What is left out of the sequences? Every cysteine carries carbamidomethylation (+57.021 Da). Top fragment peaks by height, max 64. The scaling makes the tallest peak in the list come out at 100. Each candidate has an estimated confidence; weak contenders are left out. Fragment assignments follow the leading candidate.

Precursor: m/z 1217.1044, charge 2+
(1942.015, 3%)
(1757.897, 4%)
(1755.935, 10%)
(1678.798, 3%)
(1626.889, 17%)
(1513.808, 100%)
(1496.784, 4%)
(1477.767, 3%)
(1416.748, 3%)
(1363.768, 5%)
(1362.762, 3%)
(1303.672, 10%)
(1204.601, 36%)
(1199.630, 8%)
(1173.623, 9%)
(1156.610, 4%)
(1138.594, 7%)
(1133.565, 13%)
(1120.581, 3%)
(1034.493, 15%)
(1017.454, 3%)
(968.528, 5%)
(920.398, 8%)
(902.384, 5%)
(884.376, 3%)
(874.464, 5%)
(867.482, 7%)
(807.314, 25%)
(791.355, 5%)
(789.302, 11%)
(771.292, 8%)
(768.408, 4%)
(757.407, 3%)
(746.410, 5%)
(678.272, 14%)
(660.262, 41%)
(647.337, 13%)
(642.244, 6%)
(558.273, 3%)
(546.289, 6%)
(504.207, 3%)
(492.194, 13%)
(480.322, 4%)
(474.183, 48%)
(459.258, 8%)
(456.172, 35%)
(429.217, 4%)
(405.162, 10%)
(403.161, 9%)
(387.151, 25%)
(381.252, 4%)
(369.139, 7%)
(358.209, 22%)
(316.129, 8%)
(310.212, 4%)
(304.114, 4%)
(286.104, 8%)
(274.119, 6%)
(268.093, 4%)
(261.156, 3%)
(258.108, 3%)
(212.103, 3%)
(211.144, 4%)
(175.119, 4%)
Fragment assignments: 261.16 y2, 358.21 y3, 459.26 y4, 546.29 y5, 647.34 y6, 746.41 y7, 874.46 y8, 1034.49 y9, 1133.57 y10, 1204.60 y11, 1303.67 y12, 1416.75 y13, 1513.81 y14, 757.41 y14++, 1626.89 y15, 1755.94 y16, 1942.02 y17, 304.11 b3, 405.16 b4, 492.19 b5, 678.27 b6, 807.31 b7, 920.40 b8, 1017.45 b9, 1496.78 y14-NH3, 286.10 b3-H2O, 387.15 b4-H2O, 474.18 b5-H2O, 660.26 b6-H2O, 789.30 b7-H2O, 902.38 b8-H2O, 211.14 LP internal, 212.10 PN internal, 274.12 SW internal, 310.21 PLV internal, 316.13 WE internal, 381.25 PLVA internal, 403.16 SWE internal, 429.22 WEL internal, 480.32 PLVAV internal, 504.21 TSWE internal
Best candidate: [Acetyl]-SSSTSWELPLVAVCQVTSTPNK (99%)
Chemical formula: C105H169N27O37S; Theoretical neutral mass: 2432.1893 Da; Error: +2.0 ppm; Matched intensity: 79%; Bonds covered: 18 of 21; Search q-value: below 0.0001; Order taken from the database: S1-S3, N21-K22

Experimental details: The biological material was derived from Mus musculus. Recorded for this sample: strain: C57BL/6; material: jejunum enterocytes. The proteins had been digested by trypsin. Fragmented by HCD.